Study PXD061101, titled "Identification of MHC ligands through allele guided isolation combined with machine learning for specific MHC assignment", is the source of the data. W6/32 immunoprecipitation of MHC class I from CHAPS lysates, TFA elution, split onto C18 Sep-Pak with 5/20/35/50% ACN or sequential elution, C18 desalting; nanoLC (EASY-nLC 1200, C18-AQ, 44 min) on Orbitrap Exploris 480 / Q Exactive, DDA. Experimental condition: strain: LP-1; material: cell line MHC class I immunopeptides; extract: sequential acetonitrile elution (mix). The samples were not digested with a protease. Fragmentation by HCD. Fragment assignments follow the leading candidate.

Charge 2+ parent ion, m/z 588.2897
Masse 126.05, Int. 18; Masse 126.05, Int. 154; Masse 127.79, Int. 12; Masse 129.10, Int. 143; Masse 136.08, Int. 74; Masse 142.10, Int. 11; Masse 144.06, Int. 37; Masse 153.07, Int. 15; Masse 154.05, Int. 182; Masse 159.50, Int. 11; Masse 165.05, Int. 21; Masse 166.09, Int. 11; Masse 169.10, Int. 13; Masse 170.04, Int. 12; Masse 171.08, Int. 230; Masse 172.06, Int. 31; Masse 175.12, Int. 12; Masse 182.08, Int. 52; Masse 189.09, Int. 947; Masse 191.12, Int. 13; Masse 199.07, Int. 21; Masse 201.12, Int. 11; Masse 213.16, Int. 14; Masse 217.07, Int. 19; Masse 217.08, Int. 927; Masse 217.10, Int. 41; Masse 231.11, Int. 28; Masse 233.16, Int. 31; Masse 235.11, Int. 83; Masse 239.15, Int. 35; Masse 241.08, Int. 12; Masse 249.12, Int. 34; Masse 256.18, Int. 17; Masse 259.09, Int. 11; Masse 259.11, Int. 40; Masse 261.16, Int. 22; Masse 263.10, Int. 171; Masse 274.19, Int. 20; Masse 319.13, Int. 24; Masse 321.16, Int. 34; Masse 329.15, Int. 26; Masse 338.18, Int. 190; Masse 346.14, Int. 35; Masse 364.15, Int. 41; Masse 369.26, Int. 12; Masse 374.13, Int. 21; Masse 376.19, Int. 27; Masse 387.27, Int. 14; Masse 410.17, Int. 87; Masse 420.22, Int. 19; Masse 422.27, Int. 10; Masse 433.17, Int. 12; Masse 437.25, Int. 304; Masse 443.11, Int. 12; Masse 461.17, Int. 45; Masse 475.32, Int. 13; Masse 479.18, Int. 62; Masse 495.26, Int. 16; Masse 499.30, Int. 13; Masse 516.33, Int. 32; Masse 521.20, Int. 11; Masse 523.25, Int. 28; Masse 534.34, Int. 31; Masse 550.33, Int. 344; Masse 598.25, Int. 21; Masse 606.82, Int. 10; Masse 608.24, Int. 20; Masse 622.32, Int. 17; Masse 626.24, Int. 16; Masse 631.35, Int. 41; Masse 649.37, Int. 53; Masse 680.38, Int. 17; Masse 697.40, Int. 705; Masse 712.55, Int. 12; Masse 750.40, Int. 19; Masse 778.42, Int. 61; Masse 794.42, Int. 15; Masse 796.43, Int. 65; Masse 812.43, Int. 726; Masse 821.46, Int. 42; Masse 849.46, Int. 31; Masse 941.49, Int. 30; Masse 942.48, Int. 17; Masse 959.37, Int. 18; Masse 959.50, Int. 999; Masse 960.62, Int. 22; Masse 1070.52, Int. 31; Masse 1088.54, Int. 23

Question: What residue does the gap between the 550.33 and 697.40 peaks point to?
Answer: The gap comes to 147.07. The residue that fits is phenylalanine (F), residue mass 147.07.

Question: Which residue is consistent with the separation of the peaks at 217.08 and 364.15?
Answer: gap=147.07; residue=phenylalanine (F); residue mass=147.07

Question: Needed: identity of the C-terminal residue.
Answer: Y, tyrosine.

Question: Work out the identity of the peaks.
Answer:
- y1, 182.08
- y2, 338.18
- y3, 437.25
- y4, 550.33
- y5, 697.40
- y6, 812.43
- y7, 959.50
- y8, 1088.54
- b2, 217.08
- b3, 364.15
- b4, 479.18
- b5, 626.24
- y2-NH3, 321.16
- y3-NH3, 420.22
- y5-NH3, 680.38
- y6-H2O, 794.42
- y7-H2O, 941.49
- y7-NH3, 942.48
- y8-H2O, 1070.52
- b2-H2O, 199.07
- b3-H2O, 346.14
- b4-H2O, 461.17
- b5-H2O, 608.24
- a2, 189.09
- a5, 598.25
- int. IV, 213.16
- int. FI-CO, 233.16
- int. FD-CO, 235.11
- int. VR, 256.18
- int. FI, 261.16
- int. FD, 263.10
- int. IVR, 369.26
- int. DFI, 376.19
- int. FDF, 410.17
- int. FIVR, 516.33
- int. FDFI, 523.25
- immonium Y, 136.08

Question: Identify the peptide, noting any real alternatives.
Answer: SEFDFIVRY
Reliability: 99%

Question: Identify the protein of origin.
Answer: Protein patched homolog 1 (PTCH1, Q13635), residues 1143 to 1151.

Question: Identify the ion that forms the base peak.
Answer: m/z 959.50 is identified as y7, representing the last 7 residues (FDFIVRY), charge 1+.

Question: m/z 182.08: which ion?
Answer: m/z 182.08: y1, the last residue (Y), charge 1+.

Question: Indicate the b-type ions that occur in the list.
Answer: b2, b3, b4 and b5.